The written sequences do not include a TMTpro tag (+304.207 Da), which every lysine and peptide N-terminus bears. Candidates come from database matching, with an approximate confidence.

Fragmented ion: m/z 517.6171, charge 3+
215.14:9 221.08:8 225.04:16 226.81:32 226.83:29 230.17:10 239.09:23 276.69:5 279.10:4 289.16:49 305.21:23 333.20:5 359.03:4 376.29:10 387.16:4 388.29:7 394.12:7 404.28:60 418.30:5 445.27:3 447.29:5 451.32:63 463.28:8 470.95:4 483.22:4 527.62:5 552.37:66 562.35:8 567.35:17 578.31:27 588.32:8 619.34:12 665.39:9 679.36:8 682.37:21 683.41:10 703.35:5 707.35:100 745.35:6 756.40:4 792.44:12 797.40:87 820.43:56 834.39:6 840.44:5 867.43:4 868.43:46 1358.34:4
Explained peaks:
797.40 → b4
552.37 → y2
451.32 → y1
404.28 → b1
868.43 → b5
305.21 → whole tag
682.37 → b3
567.35 → b2
683.41 → y3
376.29 → a1
665.39 → y3-H2O
394.12 → int YDD
333.20 → y3-H2O++
840.44 → a5
276.69 → y2++
279.10 → int YD
Putative peptide: VYDDAMTK (prob. 99%)
Modifications: only the fixed ones
Chemical formula: C56[13C]14H113N11[15N]4O21S
Theoretical neutral mass: 1549.8307 Da
Mass error: -0.8 ppm
Share of listed intensity explained: 48%
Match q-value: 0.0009
Protein match: Mcp protein (mcp, Q6MPC5)
Position in protein: 161-168
Protein's organism: Bdellovibrio bacteriovorus
Order taken from the database: none

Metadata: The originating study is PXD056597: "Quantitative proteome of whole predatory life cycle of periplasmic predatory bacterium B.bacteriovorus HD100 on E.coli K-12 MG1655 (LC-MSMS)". Sample: Bdellovibrio bacteriovorus HD100. The sample: strain: HD100 and K-12 MG1655; material: cell pellet; genotype: wild type; medium: Ca/HEPES buffer. Protease: trypsin. The instrument was Orbitrap Fusion Lumos.